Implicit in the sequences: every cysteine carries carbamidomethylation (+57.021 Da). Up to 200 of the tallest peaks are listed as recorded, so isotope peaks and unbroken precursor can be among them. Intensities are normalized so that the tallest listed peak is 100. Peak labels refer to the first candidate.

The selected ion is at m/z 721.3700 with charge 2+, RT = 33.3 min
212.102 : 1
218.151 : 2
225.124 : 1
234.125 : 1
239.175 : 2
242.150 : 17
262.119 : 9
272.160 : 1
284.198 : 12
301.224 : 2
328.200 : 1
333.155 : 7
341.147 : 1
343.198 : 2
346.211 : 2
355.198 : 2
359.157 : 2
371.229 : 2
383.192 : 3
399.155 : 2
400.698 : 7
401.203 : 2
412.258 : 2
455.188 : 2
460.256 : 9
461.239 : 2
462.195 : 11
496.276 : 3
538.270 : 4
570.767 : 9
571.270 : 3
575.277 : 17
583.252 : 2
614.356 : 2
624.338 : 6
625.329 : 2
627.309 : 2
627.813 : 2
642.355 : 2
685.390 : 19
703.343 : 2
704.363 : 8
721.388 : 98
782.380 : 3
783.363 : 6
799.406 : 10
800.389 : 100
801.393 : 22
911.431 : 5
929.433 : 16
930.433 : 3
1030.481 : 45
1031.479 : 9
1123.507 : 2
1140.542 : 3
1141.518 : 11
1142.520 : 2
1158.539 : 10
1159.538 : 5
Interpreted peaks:
218.151 → y_2 +AK
346.211 → y_3 +Q
461.239 → y_4 +N(deam)
575.277 → y_5 +N
703.343 → y_6 +Q
800.389 → y_7 +P
400.698 → y_7(2+)
929.433 → y_8 +E
1030.481 → y_9 +T
1158.539 → y_10 +Q
284.198 → b_3 +GLL
412.258 → b_4 +Q
642.355 → b_6 +TE
328.200 → y_3-H2O
783.363 → y_7-NH3
911.431 → y_8-H2O
1140.542 → y_10-H2O
1141.518 → y_10-NH3
570.767 → y_10-H2O(2+)
627.309 → y_11-H2O(2+)
496.276 → b_5-NH3
624.338 → b_6-H2O
625.329 → b_6-NH3
614.356 → a_6
242.150 → internal LQ
341.147 → internal QTE-H2O
343.198 → internal LQT
359.157 → internal QTE
455.188 → internal PQNN(deam)
583.252 → internal PQNN(deam)Q
401.203 → y_7(2+) isotope
571.270 → y_10-H2O(2+) isotope
627.813 → y_11-H2O(2+) isotope
801.393 → y_7 isotope
930.433 → y_8 isotope
1031.479 → y_9 isotope
1142.520 → y_10-NH3 isotope
1159.538 → y_10 isotope
Peptide matches:
  GLLQTEPQNN(deam)QAK (0.55)
  GLLQTEPQN(deam)NQAK (0.40)
The site of the modification is ambiguous.
Precursor neutral mass: 1440.725 Da

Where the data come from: Species: Homo sapiens. Conditions of this sample: material: exosomes (extracellular vesicles) from AML blasts; clinical group: acute myeloid leukemia; method: LC-MS/MS, Q Exactive. The digestion used trypsin. Fragmentation was done with HCD.